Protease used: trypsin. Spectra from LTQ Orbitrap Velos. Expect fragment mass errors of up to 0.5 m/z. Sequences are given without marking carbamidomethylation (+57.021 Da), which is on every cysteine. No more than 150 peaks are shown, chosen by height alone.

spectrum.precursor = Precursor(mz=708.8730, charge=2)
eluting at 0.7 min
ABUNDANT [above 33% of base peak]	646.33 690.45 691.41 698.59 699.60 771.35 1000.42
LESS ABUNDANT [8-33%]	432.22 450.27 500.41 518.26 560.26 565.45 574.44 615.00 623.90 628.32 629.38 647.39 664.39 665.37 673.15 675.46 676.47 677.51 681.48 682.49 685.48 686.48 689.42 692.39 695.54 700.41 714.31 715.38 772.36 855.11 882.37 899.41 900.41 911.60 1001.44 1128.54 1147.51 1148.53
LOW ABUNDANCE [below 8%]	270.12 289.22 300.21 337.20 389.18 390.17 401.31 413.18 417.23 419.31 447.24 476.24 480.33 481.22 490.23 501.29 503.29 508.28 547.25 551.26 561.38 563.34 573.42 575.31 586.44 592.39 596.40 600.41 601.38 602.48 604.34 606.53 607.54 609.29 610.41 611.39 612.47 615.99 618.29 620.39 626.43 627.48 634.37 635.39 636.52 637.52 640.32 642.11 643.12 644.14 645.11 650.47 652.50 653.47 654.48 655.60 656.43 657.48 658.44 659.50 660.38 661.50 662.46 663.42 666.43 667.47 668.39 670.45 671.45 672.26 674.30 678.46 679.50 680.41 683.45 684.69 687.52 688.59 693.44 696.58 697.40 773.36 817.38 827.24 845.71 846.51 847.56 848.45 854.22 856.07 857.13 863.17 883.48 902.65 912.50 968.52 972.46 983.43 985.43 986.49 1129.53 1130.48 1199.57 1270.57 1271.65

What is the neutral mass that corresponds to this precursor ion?
The calculation (m/z − 1.00728) × 2 returns 1415.731 Da.

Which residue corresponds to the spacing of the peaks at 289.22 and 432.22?
The observed gap, 143.00, agrees with the residue mass of glutamate (E) with methylation, 143.06.

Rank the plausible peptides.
{"VAVFTQGPNAE[Methyl]AAK": "very likely"}

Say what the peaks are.
- y3, 289.22
- y4, 432.22
- y5, 503.29
- y7, 714.31
- y8, 771.35
- y9, 899.41
- y9^2+, 450.27
- y10, 1000.42
- y11, 1147.51
- y11^2+, 574.44
- y12^2+, 623.90
- b3, 270.12
- b4, 417.23
- b5, 518.26
- b6, 646.33
- b10, 985.43
- b11, 1128.54
- b12, 1199.57
- b13, 1270.57
- y9-NH3, 882.37
- y10-NH3, 983.43
- b6-H2O, 628.32
- a4, 389.18
- a5, 490.23
- a6, 618.29
- p-H2O^2+, 699.60
- b6-H2O iso1, 629.38
- b6 iso1, 647.39
- y7 iso1, 715.38
- y8 iso1, 772.36
- y9-NH3 iso1, 883.48
- y9 iso1, 900.41
- b10 iso1, 986.49
- y10 iso1, 1001.44
- y11 iso1, 1148.53
- b13 iso1, 1271.65

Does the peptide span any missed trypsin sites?
None were missed.